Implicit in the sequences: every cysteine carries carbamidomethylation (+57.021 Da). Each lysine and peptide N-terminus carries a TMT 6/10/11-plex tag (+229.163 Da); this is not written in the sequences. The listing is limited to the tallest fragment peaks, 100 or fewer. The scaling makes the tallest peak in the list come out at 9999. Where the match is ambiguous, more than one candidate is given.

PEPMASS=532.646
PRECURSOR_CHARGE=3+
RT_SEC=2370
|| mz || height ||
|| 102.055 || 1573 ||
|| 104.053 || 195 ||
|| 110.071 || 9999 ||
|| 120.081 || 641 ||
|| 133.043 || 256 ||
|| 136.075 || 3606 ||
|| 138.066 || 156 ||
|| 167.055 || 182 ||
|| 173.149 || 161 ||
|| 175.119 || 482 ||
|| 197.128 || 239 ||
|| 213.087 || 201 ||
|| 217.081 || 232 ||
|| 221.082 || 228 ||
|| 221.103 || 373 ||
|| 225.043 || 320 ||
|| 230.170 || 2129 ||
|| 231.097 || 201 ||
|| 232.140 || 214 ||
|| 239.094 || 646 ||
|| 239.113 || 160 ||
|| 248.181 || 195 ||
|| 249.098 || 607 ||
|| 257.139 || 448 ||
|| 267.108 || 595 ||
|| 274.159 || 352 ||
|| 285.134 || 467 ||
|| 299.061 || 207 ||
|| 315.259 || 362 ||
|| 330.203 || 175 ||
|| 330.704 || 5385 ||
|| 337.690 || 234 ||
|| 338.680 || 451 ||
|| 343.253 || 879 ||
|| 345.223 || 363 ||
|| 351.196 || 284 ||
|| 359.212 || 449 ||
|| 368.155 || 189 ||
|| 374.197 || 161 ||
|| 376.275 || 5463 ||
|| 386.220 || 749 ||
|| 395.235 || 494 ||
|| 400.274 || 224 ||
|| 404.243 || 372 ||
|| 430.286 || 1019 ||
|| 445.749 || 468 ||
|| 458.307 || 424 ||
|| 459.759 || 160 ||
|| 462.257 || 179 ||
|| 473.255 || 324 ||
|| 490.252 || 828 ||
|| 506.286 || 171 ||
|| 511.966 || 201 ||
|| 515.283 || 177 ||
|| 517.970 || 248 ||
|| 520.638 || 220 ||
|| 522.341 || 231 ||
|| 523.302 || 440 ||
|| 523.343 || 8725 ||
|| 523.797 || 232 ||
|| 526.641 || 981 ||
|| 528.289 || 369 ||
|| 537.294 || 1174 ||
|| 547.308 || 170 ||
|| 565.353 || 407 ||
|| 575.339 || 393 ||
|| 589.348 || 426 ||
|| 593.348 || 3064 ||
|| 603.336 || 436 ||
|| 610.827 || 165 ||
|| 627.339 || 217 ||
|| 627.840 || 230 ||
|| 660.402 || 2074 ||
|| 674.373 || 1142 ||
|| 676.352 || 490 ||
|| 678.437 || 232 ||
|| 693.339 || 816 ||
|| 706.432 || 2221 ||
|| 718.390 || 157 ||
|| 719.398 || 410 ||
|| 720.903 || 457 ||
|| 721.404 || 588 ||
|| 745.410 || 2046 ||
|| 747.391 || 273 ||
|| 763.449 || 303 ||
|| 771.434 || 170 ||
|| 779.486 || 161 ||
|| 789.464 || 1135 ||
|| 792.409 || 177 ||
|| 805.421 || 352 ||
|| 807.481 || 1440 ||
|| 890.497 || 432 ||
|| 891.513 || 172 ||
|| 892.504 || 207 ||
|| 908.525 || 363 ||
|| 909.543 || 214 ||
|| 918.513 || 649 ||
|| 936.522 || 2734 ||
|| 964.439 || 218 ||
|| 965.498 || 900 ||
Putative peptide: ISYLTEHFK
Conf.: firm, 99%
Competing matches: none in contention
Modified residues: only the fixed ones
Bond coverage: 8 of 8
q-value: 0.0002
From protein: Small ribosomal subunit protein uS15 (rpsO, A0A6P1ZGZ9)
Location: 36-44
Observed mass: 1594.916 Da
Annotated peaks:
- 110.071: imm(H)
- 523.343: y2
- 376.275: y1
- 330.704: y3^2
- 136.075: imm(Y)
- 593.348: b3
- 936.522: b6
- 706.432: b4
- 230.170: cleaved tag
- 660.402: y3
- 102.055: imm(E)
- 807.481: b5
- 537.294: b7^2
- 789.464: b5-18
- 430.286: b2
- 526.641: parent-18^3
- 343.253: b1
- 386.220: y4-18^2
- 918.513: b6-18
- 120.081: imm(F)
- 249.098: internal-EH-18
- 267.108: internal-EH
- 445.749: y5^2
- 285.134: internal-HF
- 257.139: internal-HF-28
- 890.497: y5
- 565.353: a3
- 575.339: b3-18
- 528.289: b7-18^2
- 908.525: a6
- 315.259: a1
- 678.437: a4
- 627.840: y8^2 M+1
- 627.339: y8^2
- 231.097: internal-TE
- 213.087: internal-TE-18
- 368.155: internal-TEH
- 771.434: y4-18
- 610.827: b8^2
- 779.486: a5
- 239.113: internal-EH-28

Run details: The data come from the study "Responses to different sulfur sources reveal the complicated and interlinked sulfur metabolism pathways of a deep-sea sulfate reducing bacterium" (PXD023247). The sample derives from Oceanidesulfovibrio marinus. Sample conditions: run type: fraction series; strain: CS1; material: cells. The protease used was trypsin. How were the spectra acquired? On Q Exactive Plus, using HCD.